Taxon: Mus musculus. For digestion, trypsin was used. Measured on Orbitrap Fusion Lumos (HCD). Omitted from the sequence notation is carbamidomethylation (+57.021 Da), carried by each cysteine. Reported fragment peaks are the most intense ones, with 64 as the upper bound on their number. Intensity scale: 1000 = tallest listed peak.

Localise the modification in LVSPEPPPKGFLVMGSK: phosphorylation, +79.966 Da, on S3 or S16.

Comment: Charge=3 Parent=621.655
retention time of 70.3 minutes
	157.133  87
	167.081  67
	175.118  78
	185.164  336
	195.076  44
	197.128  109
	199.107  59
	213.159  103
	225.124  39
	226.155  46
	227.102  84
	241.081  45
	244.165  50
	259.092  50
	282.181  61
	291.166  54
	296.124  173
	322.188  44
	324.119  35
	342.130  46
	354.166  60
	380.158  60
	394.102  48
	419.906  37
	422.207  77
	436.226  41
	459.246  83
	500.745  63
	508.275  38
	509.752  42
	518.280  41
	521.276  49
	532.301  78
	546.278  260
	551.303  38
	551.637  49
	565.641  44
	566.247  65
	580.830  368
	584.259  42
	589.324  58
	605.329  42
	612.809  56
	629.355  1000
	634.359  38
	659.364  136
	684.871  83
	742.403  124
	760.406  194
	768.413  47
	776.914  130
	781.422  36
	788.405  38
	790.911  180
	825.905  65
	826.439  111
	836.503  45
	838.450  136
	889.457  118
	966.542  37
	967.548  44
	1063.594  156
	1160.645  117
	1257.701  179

The modification sits at S3, so the peptide is LVS[Phospho]PEPPPKGFLVMGSK. A fit to y11++ at 580.830, y12++ at 629.355 and y12 at 1257.701 is obtained with S3 and not with S16.

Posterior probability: 0.99
Peak labels: y3 at 291.166, y4 at 422.207, y5 at 521.276, y6 at 634.359, y7 at 781.422, y8 at 838.450, y9 at 966.542, y10 at 1063.594, y10++ at 532.301, y11 at 1160.645, y11++ at 580.830, y12 at 1257.701, y12++ at 629.355, y14++ at 742.403, y15++ at 825.905, b2 at 213.159, b3 at 380.158, y13-H2O++ at 684.871, y15-H3PO4++ at 776.914, y16-H3PO4++ at 826.439, b3-H3PO4 at 282.181, b5-H3PO4 at 508.275, b6-H3PO4 at 605.329, a2 at 185.164, internal PE-CO at 199.107, internal PK at 226.155, internal PE at 227.102, internal S[Phospho]PE at 394.102, y9 13C at 967.548